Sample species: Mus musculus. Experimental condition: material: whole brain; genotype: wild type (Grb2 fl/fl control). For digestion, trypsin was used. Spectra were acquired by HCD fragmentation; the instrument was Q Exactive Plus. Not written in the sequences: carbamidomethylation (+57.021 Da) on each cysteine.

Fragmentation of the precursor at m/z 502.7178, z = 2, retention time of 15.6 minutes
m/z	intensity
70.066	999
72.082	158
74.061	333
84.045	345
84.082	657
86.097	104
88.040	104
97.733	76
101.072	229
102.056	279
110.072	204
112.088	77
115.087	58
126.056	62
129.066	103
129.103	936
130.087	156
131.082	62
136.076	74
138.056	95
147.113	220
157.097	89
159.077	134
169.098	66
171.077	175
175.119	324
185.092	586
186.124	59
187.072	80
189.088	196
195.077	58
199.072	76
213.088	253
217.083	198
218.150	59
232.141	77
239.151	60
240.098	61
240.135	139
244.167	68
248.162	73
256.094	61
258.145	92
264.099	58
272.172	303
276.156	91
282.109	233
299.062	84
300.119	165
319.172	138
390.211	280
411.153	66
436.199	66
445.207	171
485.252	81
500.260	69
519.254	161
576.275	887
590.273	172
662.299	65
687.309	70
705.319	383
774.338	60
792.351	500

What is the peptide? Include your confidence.
DPSEGEASGR, 99%

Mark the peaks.
70.066  immonium P
84.045  immonium E-18
88.040  a1
102.056  immonium E
112.088  immonium R-17
131.082  AS-28 internal
159.077  AS internal
175.119  y1
185.092  a2
187.072  EG internal
189.088  SE-28 internal
195.077  b2-18
199.072  SE-18 internal
213.088  b2
217.083  SE internal
232.141  y2
282.109  b3-18
300.119  b3
319.172  y3
390.211  y4
411.153  b4-18
436.199  y9-18^2
445.207  y9^2
519.254  y5
576.275  y6
687.309  y7-18
705.319  y7
774.338  y8-18
792.351  y8

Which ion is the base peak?
Peak m/z 70.066 -> immonium P: the immonium ion of proline.